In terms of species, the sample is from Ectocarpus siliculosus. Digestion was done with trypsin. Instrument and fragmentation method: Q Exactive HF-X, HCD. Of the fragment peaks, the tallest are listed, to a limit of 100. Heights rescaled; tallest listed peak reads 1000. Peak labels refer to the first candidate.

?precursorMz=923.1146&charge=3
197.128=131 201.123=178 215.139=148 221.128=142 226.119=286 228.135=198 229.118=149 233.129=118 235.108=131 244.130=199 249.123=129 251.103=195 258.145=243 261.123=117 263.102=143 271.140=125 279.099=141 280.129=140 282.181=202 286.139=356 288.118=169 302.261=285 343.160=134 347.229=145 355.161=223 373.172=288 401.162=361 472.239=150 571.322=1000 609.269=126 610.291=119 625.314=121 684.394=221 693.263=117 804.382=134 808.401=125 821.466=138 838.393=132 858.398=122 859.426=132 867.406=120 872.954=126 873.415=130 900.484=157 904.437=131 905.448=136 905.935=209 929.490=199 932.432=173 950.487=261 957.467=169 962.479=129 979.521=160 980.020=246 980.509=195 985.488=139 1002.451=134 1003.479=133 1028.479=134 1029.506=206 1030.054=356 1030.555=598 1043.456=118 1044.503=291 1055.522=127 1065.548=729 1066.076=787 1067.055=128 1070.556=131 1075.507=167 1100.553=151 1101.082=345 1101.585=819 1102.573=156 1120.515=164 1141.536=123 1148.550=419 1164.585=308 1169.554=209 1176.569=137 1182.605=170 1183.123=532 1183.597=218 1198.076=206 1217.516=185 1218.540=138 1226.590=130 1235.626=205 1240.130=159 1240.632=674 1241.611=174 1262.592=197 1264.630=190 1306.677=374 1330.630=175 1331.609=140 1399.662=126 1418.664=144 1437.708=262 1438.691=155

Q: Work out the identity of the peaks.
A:
ion	m/z
b2-18	226.119
b2	244.130
int(EVG)	286.139
b3-18	355.161
b3	373.172
b4	472.239
y5	571.322
b11^2	609.269
y6	684.394
y7	821.466
y16^2	905.935
y8	950.487
b9	957.467
y17^2	962.479
y19^2	1055.522
y9	1065.548
y21^2	1148.550
y10	1164.585
b22^2	1198.076
b11	1217.516
y11	1235.626
y23^2	1262.592
y12	1306.677
b12	1330.630
y13	1437.708

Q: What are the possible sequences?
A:
* DKEVGEDAIMELMAAVDEHIPTPTR (99%)

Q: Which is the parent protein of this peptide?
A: Elongation factor Tu, chloroplastic (Tuf1, D8LDT2), residues 232 to 256.

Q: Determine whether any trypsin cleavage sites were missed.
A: The enzyme failed to cut after K2, giving a count of 1.

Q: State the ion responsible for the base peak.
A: m/z 571.322, ion y5, the last 5 residues (PTPTR), charge 1+.